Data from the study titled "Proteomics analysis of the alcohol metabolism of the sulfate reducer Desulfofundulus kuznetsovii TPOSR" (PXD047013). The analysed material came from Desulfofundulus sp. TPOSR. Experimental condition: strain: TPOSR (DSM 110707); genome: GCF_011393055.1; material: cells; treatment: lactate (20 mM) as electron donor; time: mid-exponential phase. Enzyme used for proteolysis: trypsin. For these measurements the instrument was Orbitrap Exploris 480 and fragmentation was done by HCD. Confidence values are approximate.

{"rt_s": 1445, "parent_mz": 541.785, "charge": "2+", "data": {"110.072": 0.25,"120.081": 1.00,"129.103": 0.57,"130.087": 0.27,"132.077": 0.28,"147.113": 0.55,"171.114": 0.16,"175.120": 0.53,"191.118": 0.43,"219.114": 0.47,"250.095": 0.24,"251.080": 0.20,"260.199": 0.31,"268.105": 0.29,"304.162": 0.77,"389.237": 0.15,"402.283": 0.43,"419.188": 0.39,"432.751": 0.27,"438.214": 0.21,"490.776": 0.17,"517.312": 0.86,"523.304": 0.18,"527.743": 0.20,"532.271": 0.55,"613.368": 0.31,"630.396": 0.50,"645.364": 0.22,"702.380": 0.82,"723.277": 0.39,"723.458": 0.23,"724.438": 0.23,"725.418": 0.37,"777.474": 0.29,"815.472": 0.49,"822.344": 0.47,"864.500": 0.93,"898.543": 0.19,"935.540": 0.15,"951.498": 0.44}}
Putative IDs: {"NH[Oxidation]LGLIDER": "75%", "something else": "25%"}
Assignments:
110.07	immonium H
175.12	y1
250.10	b2-18
251.08	b2-17
268.11	b2
304.16	y2
419.19	y3
438.21	b4
532.27	y4
645.36	y5
702.38	y6
815.47	y7
951.50	y8-17